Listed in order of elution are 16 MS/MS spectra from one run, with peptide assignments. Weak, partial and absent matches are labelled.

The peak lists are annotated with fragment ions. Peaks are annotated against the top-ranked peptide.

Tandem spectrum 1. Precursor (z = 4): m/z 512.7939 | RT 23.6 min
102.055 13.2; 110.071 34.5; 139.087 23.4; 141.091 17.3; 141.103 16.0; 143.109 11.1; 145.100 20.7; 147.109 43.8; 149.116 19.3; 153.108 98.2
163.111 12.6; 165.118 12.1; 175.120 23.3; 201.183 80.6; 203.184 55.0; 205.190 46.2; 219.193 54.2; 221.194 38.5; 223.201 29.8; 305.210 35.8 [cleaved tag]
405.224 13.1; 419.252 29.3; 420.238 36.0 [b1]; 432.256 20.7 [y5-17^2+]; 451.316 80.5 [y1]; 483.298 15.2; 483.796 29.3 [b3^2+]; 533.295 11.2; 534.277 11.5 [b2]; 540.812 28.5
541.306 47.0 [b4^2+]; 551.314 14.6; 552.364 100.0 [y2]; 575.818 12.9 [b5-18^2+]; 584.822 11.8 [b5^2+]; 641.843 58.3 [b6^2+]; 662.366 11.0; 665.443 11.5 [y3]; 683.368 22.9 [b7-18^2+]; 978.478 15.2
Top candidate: (+304.21)-N(+0.98)NK(+304.21)DSNTLTK(+304.21) (50%); (+304.21)-NN(+0.98)K(+304.21)DSNTLTK(+304.21) (40%)
Positional isomers that this scan does not fully resolve.

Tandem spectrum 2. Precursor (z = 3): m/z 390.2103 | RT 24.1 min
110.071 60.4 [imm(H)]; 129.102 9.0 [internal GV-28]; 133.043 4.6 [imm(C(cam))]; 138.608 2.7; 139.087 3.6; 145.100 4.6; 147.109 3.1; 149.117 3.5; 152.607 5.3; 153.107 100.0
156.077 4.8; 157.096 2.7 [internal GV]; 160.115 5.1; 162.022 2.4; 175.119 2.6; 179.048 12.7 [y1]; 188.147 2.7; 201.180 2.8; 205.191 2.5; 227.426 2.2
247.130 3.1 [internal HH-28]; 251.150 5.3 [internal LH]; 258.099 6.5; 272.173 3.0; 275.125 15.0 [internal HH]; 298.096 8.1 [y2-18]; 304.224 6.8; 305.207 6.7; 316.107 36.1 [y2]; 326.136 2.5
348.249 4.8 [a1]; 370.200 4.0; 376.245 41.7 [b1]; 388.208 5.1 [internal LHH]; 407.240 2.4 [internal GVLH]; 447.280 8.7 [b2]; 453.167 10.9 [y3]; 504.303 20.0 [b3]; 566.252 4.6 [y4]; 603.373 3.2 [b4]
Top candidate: (+304.21)-AAGVLHHC(+57.02) (99%)
Precursor mass error: -3.0 ppm | Intensity explained: 59%

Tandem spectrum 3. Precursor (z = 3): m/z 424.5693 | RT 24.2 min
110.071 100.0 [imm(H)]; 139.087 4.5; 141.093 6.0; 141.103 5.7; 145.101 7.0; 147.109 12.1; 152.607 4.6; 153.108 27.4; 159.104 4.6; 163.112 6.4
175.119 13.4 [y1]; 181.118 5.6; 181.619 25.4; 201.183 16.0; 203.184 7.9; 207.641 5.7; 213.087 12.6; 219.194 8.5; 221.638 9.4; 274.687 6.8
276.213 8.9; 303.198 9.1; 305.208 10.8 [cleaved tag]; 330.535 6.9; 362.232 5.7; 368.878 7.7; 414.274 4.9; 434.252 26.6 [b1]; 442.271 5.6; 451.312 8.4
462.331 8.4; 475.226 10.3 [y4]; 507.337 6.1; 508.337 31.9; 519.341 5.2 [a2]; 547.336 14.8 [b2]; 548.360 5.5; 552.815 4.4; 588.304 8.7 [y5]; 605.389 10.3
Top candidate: (+304.21)-ELHIQGN(+0.98)R (90%); (+304.21)-ELHIQ(+0.98)GNR (5%)
Positional isomers that this scan does not fully resolve.
Precursor mass error: -6.0 ppm | Intensity explained: 39%

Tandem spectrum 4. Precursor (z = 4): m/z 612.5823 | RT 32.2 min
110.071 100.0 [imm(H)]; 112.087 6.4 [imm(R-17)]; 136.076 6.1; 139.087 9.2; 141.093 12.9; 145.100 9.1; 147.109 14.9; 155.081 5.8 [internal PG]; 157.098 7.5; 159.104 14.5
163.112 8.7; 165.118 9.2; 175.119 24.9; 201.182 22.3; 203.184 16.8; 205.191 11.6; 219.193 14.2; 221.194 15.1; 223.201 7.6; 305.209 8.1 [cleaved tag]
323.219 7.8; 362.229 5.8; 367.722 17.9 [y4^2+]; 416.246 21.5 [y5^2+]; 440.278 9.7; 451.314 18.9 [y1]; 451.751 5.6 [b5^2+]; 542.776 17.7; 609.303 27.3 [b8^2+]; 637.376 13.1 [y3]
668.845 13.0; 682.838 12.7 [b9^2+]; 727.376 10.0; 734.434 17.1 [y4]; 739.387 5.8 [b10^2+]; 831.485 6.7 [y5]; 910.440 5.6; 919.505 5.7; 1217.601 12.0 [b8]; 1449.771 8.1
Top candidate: (+304.21)-QRPTDEEGFLHPPGEK(+304.21) picked at isotope +2 (99%)
Intensity explained: 49%

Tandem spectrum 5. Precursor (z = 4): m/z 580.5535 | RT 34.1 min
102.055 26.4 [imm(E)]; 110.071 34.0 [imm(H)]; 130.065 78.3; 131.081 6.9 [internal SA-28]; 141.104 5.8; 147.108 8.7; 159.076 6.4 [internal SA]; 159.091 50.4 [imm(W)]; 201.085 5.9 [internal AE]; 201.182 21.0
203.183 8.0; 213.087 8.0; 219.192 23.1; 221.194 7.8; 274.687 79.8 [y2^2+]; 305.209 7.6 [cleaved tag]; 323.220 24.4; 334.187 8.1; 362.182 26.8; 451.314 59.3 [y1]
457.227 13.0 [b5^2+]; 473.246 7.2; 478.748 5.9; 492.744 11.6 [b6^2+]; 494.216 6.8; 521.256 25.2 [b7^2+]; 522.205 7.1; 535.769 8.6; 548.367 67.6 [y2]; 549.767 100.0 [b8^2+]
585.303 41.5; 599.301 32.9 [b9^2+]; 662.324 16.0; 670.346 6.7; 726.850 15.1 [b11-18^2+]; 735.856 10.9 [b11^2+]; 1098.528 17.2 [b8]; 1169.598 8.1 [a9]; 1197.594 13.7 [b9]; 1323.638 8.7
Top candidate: (+304.21)-Q(-17.03)IHC(+57.02)SAGGVWSAETPK(+304.21) (70%)

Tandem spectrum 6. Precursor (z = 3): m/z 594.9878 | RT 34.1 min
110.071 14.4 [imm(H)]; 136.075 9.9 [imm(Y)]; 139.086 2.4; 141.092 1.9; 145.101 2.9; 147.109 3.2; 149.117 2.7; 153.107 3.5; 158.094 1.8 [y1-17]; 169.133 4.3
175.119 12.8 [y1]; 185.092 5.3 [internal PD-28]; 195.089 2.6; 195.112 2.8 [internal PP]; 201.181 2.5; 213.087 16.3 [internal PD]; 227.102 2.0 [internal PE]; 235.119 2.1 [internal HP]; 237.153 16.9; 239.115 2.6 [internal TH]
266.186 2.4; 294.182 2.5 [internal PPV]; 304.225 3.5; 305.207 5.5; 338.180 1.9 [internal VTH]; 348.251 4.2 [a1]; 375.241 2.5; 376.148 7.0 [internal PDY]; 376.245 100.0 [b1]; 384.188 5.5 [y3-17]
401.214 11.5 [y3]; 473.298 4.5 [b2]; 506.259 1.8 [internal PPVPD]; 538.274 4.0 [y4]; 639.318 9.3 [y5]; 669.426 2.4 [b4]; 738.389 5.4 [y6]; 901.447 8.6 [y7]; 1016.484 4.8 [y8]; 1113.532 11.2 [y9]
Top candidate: (+304.21)-APPVPDYVTHPER picked at isotope +1 (99%)
Intensity explained: 82%

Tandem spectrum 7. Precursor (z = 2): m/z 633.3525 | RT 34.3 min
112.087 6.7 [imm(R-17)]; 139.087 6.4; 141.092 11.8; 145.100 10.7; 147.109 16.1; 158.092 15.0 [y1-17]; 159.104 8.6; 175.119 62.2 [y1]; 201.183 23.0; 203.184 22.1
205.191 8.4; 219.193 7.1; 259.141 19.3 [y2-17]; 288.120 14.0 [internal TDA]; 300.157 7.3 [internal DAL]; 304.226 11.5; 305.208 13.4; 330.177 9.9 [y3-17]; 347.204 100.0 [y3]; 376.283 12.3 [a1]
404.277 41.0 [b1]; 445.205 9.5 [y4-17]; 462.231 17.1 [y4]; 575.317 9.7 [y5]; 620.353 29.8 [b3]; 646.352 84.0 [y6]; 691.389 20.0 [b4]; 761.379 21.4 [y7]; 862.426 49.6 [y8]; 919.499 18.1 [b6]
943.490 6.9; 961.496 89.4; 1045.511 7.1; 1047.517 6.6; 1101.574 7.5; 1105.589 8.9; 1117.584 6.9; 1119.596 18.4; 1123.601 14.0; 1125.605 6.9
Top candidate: (+304.21)-VTDALN(+0.98)ATR (99%)
Precursor mass error: -2.0 ppm | Intensity explained: 64%

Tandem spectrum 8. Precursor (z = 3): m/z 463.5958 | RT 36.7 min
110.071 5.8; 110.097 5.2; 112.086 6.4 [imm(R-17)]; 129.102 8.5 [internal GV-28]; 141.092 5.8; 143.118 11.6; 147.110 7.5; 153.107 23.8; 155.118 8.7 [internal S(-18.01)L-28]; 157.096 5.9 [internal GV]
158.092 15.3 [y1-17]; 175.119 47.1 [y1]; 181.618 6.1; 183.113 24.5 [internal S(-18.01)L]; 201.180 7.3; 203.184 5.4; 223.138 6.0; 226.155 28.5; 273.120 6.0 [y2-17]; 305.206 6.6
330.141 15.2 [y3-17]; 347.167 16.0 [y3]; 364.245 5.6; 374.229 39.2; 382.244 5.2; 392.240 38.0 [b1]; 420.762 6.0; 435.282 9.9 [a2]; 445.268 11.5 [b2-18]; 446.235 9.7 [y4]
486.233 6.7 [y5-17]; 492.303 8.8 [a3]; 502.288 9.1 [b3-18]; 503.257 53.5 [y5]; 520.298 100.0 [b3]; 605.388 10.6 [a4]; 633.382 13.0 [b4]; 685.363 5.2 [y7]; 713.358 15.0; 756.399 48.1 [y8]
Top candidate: (+304.21)-SAGIAS(-18.01)LGVGDR (85%)
Precursor mass error: -5.1 ppm | Intensity explained: 71%

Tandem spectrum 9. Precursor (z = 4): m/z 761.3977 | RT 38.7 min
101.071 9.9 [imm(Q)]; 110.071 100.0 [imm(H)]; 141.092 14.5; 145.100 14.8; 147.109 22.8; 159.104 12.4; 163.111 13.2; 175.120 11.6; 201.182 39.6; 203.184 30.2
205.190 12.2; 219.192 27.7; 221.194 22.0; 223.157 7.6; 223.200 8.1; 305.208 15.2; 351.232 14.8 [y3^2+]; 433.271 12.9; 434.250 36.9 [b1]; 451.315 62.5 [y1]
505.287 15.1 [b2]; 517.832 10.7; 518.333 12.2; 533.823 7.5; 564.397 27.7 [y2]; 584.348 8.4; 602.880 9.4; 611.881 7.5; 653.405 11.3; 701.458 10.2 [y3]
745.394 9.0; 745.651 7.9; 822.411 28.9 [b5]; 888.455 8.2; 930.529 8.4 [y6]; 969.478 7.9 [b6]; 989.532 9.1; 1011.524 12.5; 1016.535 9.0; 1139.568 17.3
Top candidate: (+304.21)-EATTDFM(+15.99)VDSRPLTQVGGDHIK(+304.21) picked at isotope +1 (55%); (+304.21)-EATTDFMVDSRP(+15.99)LTQVGGDHIK(+304.21) picked at isotope +1 (30%)
Positional isomers that this scan does not fully resolve.

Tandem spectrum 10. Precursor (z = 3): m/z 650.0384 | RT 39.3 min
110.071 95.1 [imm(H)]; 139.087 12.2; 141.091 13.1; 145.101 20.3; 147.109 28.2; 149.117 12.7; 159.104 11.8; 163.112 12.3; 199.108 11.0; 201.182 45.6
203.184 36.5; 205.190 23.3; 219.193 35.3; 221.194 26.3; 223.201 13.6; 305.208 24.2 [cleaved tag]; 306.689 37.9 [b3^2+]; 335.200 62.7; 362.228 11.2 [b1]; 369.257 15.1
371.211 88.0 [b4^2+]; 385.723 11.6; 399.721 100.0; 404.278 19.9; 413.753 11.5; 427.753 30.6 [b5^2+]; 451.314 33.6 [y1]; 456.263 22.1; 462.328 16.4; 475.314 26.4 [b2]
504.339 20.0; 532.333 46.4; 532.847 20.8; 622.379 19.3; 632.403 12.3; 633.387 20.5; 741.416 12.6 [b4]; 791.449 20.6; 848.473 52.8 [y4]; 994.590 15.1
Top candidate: (+304.21)-GIHELFVPE(+57.02)NK(+304.21) (30%)

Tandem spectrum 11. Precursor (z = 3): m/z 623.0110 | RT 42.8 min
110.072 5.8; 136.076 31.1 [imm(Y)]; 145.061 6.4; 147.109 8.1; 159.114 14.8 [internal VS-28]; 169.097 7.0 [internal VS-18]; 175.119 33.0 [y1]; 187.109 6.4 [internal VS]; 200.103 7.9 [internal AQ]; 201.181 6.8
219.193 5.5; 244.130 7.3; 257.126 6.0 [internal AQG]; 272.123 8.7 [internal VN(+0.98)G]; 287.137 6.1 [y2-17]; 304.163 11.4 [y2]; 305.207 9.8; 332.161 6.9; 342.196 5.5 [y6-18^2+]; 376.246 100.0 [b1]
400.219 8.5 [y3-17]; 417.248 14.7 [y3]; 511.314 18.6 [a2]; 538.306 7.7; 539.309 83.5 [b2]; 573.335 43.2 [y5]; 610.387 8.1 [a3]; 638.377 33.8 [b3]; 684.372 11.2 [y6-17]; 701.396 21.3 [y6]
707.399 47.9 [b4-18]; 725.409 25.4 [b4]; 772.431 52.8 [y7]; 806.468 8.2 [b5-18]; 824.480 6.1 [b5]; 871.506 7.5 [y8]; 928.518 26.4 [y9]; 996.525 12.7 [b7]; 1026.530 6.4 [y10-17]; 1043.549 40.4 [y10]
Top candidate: (+304.21)-AYVSVN(+0.98)GVAQGVLER (99%)
Precursor mass error: -2.3 ppm | Intensity explained: 92%

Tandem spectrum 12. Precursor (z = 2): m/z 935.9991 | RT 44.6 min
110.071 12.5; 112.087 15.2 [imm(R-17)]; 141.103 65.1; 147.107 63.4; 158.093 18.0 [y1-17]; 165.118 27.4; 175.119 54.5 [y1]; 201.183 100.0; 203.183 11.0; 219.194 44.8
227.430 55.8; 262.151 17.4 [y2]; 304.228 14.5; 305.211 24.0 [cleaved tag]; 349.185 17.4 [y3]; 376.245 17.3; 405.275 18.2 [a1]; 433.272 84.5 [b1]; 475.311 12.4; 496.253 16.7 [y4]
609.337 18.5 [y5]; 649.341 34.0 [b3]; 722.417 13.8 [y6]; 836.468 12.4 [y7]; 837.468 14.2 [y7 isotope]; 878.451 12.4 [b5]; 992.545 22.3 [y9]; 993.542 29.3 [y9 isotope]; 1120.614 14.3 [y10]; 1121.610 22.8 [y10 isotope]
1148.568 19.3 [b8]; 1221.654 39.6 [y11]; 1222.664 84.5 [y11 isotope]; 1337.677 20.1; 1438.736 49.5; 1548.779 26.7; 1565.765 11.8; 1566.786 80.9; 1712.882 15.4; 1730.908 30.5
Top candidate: (+304.21)-QTDTQGVNLLFSSR picked at isotope +1 (98%)
Intensity explained: 48%

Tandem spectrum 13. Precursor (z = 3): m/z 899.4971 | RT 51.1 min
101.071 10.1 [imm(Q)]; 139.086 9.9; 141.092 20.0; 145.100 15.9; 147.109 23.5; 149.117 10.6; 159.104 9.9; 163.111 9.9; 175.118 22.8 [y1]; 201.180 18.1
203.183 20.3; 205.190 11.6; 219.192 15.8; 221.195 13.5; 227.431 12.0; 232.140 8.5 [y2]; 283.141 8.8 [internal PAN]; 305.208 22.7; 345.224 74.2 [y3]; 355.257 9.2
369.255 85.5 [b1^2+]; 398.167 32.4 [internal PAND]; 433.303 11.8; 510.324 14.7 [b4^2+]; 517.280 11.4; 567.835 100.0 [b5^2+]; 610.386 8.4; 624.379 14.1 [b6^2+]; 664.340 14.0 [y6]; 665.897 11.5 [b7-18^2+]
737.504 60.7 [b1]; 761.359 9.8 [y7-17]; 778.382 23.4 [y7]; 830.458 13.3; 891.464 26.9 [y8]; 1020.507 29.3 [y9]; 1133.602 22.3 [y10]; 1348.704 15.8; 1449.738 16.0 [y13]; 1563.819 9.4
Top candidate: (+304.21)-K(+304.21)PANDITSQLEINFGDLGR (99%)
Precursor mass error: -2.2 ppm | Intensity explained: 67%

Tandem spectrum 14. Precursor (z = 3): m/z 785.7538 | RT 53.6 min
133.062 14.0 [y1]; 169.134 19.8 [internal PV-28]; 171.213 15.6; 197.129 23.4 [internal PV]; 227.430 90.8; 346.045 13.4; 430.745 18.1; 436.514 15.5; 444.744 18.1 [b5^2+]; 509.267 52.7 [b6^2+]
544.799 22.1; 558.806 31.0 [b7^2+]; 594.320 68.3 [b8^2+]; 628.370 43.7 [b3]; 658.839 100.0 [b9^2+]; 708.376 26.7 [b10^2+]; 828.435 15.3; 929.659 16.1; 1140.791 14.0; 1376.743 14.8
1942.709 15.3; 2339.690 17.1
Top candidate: (+304.21)-SVHPYEVAEVIALPVEQGN (90%)
Precursor mass error: -1.2 ppm | Intensity explained: 60%

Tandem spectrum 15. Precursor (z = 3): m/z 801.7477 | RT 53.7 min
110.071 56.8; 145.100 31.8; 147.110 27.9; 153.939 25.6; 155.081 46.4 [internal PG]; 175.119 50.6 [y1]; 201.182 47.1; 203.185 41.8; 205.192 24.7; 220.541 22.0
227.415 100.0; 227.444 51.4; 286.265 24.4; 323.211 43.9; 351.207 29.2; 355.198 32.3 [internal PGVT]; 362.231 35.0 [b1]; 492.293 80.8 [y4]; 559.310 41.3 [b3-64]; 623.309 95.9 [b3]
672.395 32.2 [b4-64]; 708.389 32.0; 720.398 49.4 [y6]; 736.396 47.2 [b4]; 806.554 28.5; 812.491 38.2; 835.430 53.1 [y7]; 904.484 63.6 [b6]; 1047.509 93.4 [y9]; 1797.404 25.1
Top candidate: (+304.21)-GM(+15.99)NLPAPPGVTPDDLDAFVR picked at isotope +1 (90%)
Intensity explained: 53%

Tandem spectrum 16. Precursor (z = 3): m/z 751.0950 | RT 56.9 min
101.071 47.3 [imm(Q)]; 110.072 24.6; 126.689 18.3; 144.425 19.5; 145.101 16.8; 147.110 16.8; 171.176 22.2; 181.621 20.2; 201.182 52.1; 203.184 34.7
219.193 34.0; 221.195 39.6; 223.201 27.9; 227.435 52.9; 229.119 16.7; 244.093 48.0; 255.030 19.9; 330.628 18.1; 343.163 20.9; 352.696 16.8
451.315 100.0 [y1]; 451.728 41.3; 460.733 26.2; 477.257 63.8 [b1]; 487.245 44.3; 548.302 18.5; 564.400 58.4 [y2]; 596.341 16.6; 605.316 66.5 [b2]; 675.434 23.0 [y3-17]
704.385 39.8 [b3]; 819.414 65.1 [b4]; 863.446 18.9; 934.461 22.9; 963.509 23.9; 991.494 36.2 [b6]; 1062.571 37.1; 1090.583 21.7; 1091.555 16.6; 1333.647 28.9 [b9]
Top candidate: (+304.21)-D(+57.02)QVDTAVQDLLQLK(+304.21) (90%)
Precursor mass error: -2.2 ppm | Intensity explained: 40%

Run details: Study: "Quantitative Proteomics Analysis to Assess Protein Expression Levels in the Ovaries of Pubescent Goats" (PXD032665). Taxon: Capra hircus. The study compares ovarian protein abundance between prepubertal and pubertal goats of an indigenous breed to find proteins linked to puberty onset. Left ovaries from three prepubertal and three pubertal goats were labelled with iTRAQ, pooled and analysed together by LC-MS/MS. Recorded for this sample: strain: Anhui white goat; material: ovary; itraq mix: prepubertal and pubertal ovaries. The proteins were cleaved with trypsin. The instrument used was Q Exactive HF.